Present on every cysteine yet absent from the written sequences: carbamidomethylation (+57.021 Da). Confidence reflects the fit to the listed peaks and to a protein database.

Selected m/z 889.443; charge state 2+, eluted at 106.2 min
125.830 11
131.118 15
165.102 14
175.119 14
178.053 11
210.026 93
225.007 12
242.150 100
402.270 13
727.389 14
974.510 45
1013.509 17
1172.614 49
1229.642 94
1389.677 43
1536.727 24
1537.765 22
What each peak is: b(2) 242.150 | y(4) 402.270 | y(10) 974.510 | y(12) 1172.614 | y(13) 1229.642 | y(14) 1389.677 | y(15) 1536.727
Match: IQFCGPTGTDAVEAALK (0.90)
Modifications: only the fixed ones; Formula: C77H124N20O26S; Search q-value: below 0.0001; Organism: Pseudomonas aeruginosa; Order not shown by the fragments: I1-Q2, P6-T7, G8-E13, A14-K17

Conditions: The sample under study is from Pseudomonas aeruginosa PAO1. Conditions of this sample: strain: PAO1; material: cell lysate; medium: iron-starvation medium. Digested with trypsin. Tandem mass spectra were obtained on Q Exactive.